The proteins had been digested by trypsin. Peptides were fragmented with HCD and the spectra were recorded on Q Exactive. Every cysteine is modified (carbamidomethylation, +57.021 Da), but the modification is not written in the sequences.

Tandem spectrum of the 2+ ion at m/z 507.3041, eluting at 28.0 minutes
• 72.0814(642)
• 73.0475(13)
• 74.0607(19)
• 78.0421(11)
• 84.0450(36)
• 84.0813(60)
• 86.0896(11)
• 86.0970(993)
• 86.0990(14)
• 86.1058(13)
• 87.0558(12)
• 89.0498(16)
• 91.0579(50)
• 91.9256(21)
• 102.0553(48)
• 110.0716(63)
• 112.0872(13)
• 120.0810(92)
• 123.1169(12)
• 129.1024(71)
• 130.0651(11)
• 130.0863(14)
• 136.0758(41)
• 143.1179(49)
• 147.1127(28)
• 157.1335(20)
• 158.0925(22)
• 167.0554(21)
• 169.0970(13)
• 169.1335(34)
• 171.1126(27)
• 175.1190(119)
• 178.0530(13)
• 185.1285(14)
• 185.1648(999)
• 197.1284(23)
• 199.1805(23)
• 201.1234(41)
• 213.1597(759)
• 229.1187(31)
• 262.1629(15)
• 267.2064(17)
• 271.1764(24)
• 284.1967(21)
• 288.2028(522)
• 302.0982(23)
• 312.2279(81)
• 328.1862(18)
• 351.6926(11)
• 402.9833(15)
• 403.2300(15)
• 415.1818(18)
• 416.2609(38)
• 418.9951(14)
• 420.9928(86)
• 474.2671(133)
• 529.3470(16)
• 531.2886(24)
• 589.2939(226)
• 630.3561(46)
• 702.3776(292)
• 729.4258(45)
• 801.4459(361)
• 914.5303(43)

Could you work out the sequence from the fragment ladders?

Precursor record: m/z 507.3041 | charge 2+ | neutral mass 1012.594 Da.

Beginning at water plus a proton (19.018), read the y ions from the C-terminus:
y1 175.1190: +156.1012 = R
y2 288.2028: +113.0838 = L/I
y3 403.2300: +115.0272 = D
y4 474.2671: +71.0371 = A
y5 589.2939: +115.0268 = D
y6 702.3776: +113.0837 = L/I
y7 801.4459: +99.0683 = V
y8 914.5303: +113.0844 = L/I
How far from the last y ion to MH+? 99.07 = V

The b series goes from the N-terminus, and its starting value is a proton (1.007):
b2 213.1597: +212.1524 = possibly L/I + V
b3 312.2279: +99.0682 = V

The match is VLVIDADLR (calculated mass 1012.592 Da). Note that the steps do not separate L from I.

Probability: 0.99
Assigned peaks:
ion	m/z
y1	175.1190
y2	288.2028
y3	403.2300
y4	474.2671
y5	589.2939
y6	702.3776
y6++	351.6926
y7	801.4459
y8	914.5303
b2	213.1597
b3	312.2279
y1-NH3	158.0925
y2-NH3	271.1764
a2	185.1648
int(ID-CO)	201.1234
int(ID)	229.1187
int(DAD)	302.0982
int(VID)	328.1862
int(IDAD)	415.1818
immonium V	72.0814
immonium L/I	86.0970
immonium R-NH3	112.0872